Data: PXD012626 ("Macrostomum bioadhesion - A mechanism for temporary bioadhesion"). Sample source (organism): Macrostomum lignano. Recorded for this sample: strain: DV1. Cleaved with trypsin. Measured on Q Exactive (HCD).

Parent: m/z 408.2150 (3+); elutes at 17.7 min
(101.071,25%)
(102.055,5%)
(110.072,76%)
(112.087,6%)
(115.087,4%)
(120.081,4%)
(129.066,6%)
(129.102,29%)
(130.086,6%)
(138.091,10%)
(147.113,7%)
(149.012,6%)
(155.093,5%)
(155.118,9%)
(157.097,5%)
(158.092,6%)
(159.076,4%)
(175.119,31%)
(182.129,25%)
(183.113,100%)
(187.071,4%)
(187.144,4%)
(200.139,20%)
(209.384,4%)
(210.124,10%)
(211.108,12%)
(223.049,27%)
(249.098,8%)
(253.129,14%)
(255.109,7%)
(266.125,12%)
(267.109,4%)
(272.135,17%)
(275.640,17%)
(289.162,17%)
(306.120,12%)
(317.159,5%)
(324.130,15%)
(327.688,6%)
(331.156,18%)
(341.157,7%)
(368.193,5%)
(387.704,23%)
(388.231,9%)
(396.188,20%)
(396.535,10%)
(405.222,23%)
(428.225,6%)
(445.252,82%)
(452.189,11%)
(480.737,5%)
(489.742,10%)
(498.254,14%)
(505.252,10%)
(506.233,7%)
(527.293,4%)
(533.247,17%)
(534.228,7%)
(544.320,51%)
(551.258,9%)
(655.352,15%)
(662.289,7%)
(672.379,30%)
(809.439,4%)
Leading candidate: QVGEHQVGVNR [99%]
Modifications: none
Theoretical neutral mass: 1221.6214 Da
Share of listed intensity explained: 66%
Residues the ladder does not order: Q1-V2, G3-E4
Peak labels: 101.071 [a1], 102.055 [imm E], 110.072 [imm H], 112.087 [imm R-NH3], 129.102 [int. VG-CO], 157.097 [int. VG], 158.092 [y1-NH3], 159.076 [int. GE-CO], 175.119 [y1], 187.071 [int. GE], 200.139 [a2], 210.124 [b2-H2O], 211.108 [b2-NH3], 249.098 [int. EH-H2O], 266.125 [int. HQ], 267.109 [int. EH], 272.135 [y2-NH3], 289.162 [y2], 306.120 [int. GEH-H2O], 324.130 [int. GEH], 331.156 [b6-H2O^2+], 388.231 [y3], 396.188 [b4-H2O], 405.222 [y7^2+], 428.225 [y4-NH3], 445.252 [y4], 452.189 [int. GEHQ], 489.742 [y9-NH3^2+], 498.254 [y9^2+], 527.293 [y5-NH3], 533.247 [b5-H2O], 534.228 [b5-NH3], 544.320 [y5], 551.258 [b5], 655.352 [y6-NH3], 662.289 [b6-NH3], 672.379 [y6], 809.439 [y7]